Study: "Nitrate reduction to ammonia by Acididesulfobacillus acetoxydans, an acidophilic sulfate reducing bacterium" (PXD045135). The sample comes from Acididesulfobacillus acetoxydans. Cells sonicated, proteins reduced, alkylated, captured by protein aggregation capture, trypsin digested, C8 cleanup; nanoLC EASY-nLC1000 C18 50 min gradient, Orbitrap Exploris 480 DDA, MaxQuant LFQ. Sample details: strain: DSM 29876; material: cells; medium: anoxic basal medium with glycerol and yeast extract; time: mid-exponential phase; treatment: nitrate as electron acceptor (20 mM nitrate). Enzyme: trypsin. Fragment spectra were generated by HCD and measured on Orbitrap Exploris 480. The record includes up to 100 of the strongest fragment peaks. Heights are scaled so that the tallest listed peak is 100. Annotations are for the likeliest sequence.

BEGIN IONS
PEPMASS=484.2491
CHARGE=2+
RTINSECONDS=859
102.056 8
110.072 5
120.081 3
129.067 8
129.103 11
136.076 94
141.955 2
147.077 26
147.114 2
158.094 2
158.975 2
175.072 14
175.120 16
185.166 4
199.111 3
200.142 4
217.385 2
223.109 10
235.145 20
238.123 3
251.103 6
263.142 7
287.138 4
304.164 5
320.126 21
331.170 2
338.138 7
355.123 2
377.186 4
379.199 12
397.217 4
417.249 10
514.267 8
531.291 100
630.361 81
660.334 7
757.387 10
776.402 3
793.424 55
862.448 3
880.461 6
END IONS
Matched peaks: 102.06 E immonium; 136.08 Y immonium; 147.08 a2; 158.09 y1-NH3; 175.07 b2; 175.12 y1; 223.11 int(SY-CO); 235.15 int(YV-CO); 251.10 int(SY); 263.14 int(YV); 287.14 y2-NH3; 304.16 y2; 320.13 b3-H2O; 338.14 b3; 377.19 int(YVN); 397.22 y6²⁺; 417.25 y3; 514.27 y4-NH3; 531.29 y4; 630.36 y5; 776.40 y6-NH3; 793.42 y6; 862.45 y7-H2O; 880.46 y7
Candidate sequences:
1. SSYVNLER (prob. 99%)
PTMs: none | Intensity explained: 86% | Protein: Riboflavin synthase (DEACI_2502, A0A8S0VXE9) | Protein's organism: Acididesulfobacillus acetoxydans | Neutral mass: 966.484 Da | Order not shown by the fragments: none